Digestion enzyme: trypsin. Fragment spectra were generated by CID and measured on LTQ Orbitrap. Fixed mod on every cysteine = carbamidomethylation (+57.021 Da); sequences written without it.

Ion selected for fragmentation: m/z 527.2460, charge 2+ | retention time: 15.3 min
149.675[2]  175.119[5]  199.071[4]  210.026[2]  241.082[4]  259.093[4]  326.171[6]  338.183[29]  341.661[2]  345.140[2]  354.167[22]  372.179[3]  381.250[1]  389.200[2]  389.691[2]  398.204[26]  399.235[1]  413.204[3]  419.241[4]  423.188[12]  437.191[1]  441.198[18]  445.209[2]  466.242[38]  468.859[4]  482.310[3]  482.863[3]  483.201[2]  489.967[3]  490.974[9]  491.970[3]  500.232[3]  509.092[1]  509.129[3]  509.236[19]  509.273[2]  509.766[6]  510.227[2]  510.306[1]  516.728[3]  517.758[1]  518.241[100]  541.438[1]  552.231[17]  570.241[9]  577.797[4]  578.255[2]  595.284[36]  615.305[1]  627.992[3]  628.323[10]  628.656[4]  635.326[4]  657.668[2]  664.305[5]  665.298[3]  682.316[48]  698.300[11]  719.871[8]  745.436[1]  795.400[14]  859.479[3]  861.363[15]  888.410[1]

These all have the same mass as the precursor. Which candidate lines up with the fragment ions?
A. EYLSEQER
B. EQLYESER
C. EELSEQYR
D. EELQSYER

C
Match counts for b and y ions: 1 for A, 1 for B, 10 for C and 8 for D.

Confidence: near certain
Annotation:
175.119  y1+
241.082  b2-H2O+
259.093  b2+
338.183  y2+
341.661  y5++
345.140  internal SEQ
354.167  b3-H2O+
372.179  b3+
389.200  y6-H2O++
389.691  y6-NH3++
398.204  y6++
441.198  b4-H2O+
466.242  y3+
518.241  p-H2O++
570.241  b5-H2O+
578.255  y4-NH3+
595.284  y4+
664.305  y5-H2O+
682.316  y5+
698.300  b6-H2O+
795.400  y6+
861.363  b7-H2O+